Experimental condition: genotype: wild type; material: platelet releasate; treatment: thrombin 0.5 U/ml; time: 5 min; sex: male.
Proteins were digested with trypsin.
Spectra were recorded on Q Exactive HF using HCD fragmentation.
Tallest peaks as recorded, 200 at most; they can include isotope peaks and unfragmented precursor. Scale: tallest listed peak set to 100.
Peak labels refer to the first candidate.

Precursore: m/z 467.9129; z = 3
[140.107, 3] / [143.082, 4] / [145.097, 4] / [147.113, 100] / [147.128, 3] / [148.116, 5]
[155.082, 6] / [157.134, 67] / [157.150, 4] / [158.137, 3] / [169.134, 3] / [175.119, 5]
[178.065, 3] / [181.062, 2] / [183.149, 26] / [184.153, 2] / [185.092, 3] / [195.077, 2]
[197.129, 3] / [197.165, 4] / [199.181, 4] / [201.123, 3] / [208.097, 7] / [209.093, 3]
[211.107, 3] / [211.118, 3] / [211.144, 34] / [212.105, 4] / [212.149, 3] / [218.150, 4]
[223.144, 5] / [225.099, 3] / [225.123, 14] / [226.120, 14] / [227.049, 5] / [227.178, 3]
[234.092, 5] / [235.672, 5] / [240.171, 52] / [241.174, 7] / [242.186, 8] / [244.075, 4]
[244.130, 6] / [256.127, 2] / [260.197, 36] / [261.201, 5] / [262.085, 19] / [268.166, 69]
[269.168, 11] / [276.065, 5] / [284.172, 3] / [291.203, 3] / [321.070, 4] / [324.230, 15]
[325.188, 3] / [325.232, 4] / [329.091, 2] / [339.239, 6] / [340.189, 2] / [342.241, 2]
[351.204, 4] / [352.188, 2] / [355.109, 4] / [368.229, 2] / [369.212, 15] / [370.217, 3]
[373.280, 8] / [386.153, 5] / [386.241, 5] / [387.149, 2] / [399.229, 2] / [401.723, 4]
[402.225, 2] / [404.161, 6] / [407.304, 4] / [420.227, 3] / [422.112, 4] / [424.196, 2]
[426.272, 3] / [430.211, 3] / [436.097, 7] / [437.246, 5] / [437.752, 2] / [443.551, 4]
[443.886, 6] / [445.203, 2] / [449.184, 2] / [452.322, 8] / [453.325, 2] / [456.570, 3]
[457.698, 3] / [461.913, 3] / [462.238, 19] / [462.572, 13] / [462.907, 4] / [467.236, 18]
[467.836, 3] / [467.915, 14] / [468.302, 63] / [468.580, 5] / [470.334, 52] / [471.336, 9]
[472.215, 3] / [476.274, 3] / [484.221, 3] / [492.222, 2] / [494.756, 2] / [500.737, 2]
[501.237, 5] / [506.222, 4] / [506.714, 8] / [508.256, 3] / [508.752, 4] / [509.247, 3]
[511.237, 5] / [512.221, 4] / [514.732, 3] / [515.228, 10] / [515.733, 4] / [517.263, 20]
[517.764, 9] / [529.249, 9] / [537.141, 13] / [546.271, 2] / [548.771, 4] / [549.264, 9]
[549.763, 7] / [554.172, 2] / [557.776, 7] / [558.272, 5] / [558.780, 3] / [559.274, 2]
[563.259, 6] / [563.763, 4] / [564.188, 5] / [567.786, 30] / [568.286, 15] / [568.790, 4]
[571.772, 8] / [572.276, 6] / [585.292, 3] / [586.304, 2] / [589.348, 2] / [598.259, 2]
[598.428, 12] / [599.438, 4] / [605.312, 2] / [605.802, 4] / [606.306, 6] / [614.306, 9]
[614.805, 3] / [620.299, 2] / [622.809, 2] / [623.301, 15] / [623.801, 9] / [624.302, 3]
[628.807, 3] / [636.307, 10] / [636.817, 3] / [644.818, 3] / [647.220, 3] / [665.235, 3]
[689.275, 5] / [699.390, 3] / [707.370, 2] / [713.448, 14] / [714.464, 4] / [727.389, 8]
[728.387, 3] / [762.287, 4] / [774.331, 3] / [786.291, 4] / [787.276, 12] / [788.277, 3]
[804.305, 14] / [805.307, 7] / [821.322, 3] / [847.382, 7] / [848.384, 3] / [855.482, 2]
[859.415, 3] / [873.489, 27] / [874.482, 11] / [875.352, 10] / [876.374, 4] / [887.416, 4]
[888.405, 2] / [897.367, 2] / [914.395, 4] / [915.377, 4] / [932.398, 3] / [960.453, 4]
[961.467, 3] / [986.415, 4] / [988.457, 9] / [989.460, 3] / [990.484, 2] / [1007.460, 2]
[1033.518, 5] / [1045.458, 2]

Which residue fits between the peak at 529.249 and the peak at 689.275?
The separation is 160.026, consistent with cysteine (C) with carbamidomethylation at residue mass 160.031.

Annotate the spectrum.
147.113 is y1 +K | 260.197 is y2 +L | 373.280 is y3 +L | 470.334 is y4 +P | 235.672 is y4^2 | 598.428 is y5 +K | 713.448 is y6 +D | 873.489 is y7 +C[Carbamidomethyl] | 437.246 is y7^2 | 1033.518 is y8 +C[Carbamidomethyl] | 517.263 is y8^2 | 567.786 is y9^2 +T | 140.107 is b1 +[Delta:H(2)C(2)]-L | 268.166 is b2 +Q | 369.212 is b3 +T | 529.249 is b4 +C[Carbamidomethyl] | 689.275 is b5 +C[Carbamidomethyl] | 804.305 is b6 +D | 932.398 is b7 +K | 515.228 is b8^2 +P | 571.772 is b9^2 +L | 242.186 is y2-18 | 452.322 is y4-18 | 291.203 is y5-17^2 | 855.482 is y7-18 | 508.256 is y8-18^2 | 508.752 is y8-17^2 | 622.809 is y10-18^2 | 623.301 is y10-17^2 | 351.204 is b3-18 | 352.188 is b3-17 | 511.237 is b4-18 | 512.221 is b4-17 | 786.291 is b6-18 | 787.276 is b6-17 | 914.395 is b7-18 | 915.377 is b7-17 | 457.698 is b7-18^2 | 506.222 is b8-18^2 | 506.714 is b8-17^2 | 563.259 is b9-17^2 | 240.171 is a2 | 461.913 is parent-18^3 | 462.238 is parent-17^3 | 467.915 is parent^3 | 183.149 is internal PL-28 | 211.144 is internal PL | 234.092 is internal TC[Carbamidomethyl]-28 | 244.075 is internal TC[Carbamidomethyl]-18 | 244.130 is internal DK | 262.085 is internal TC[Carbamidomethyl] | 276.065 is internal C[Carbamidomethyl]D | 321.070 is internal C[Carbamidomethyl]C[Carbamidomethyl] | 324.230 is internal PLL | 339.239 is internal KPL | 404.161 is internal C[Carbamidomethyl]DK | 436.097 is internal C[Carbamidomethyl]C[Carbamidomethyl]D | 537.141 is internal TC[Carbamidomethyl]C[Carbamidomethyl]D | 564.188 is internal C[Carbamidomethyl]C[Carbamidomethyl]DK | 148.116 is y1 M+1 | 184.153 is internal PL-28 M+1 | 212.149 is internal PL M+1 | 241.174 is a2 M+1 | 261.201 is y2 M+1 | 269.168 is b2 M+1 | 325.232 is internal PLL M+1 | 370.217 is b3 M+1 | 437.752 is y7^2 M+1 | 453.325 is y4-18 M+1 | 462.572 is parent-17^3 M+1 | 462.907 is parent-17^3 M+2 | 471.336 is y4 M+1 | 515.733 is b8^2 M+1 | 517.764 is y8^2 M+1 | 563.763 is b9-17^2 M+1 | 568.286 is y9^2 M+1 | 568.790 is y9^2 M+2 | 572.276 is b9^2 M+1 | 623.801 is y10-17^2 M+1 | 624.302 is y10-17^2 M+2 | 788.277 is b6-17 M+1 | 805.307 is b6 M+1

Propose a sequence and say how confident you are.
[Delta:H(2)C(2)]-LQTC[Carbamidomethyl]C[Carbamidomethyl]DKPLLK (0.90)

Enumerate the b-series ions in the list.
b1, b2, b3, b4, b5, b6, b7, b8 and b9.

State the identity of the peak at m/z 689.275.
The peak at m/z 689.275 is assigned to b5, which represents the first 5 residues (LQTCC), charge 1+.

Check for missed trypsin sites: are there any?
The peptide contains none.